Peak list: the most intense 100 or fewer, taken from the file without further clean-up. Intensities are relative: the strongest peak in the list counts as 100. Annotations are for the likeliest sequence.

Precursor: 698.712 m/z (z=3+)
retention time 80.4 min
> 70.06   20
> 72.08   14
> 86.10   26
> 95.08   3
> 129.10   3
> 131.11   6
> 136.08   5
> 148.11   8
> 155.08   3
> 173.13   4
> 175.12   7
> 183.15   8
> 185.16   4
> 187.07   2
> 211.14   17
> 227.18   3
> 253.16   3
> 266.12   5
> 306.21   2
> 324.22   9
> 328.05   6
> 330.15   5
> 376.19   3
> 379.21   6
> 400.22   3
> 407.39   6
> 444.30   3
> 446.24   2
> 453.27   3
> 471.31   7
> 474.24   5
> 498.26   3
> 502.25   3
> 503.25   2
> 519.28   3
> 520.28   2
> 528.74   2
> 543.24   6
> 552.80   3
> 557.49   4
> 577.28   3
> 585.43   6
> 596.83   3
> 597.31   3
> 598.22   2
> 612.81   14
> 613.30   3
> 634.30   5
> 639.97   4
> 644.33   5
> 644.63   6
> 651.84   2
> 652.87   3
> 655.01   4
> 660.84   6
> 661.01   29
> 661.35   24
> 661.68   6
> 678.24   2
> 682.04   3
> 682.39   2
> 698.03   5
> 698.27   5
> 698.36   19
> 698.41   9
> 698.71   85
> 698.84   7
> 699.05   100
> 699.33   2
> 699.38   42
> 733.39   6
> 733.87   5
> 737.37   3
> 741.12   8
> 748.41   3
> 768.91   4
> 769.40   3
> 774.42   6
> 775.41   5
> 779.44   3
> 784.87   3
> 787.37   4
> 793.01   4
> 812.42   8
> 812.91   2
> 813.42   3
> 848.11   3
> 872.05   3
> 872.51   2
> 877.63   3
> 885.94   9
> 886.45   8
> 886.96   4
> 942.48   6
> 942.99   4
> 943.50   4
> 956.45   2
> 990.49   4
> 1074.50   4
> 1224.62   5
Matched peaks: 70.06 [imm(P)] | 86.10 [imm(L/I)] | 175.12 [y1] | 183.15 [a2] | 211.14 [b2] | 306.21 [b3-H2O] | 324.22 [b3] | 379.21 [y7-NH3++] | 471.31 [b4] | 502.25 [y4-NH3] | 519.28 [y4] | 552.80 [b11++] | 612.81 [y11++] | 644.33 [y6-NH3] | 651.84 [b13-H2O++] | 660.84 [y12-NH3++] | 661.01 [y19+++] | 661.35 [y19+++ M+1] | 661.68 [y19+++ M+2] | 682.39 [b7-H2O] | 698.71 [p+++] | 699.05 [p+++ M+1] | 699.38 [p+++ M+2] | 733.39 [y14++] | 768.91 [y15++] | 774.42 [y7] | 779.44 [b16-H2O++] | 812.42 [y16++] | 885.94 [y17++] | 886.45 [y17++ M+1] | 886.96 [y17++ M+2] | 942.48 [y18++] | 990.49 [y9] | 1224.62 [y11]
Suggested sequence: IPLFSAAGLPHSEIAAQICR
Posterior probability: 99%
PTMs: none; Bonds covered: 11 of 19; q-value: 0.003; Stretches of unproven order: A7-L9, P10-H11, S12-E13, I14-A16, Q17-C19

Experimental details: Organism(s): Morus alba. Conditions of this sample: material: suspension culture cells; extract: total protein, phenol extraction, tryptic digest. Enzymatic digestion was performed using trypsin. Acquired on 6550 iFunnel Q-TOF LC/MS with CID.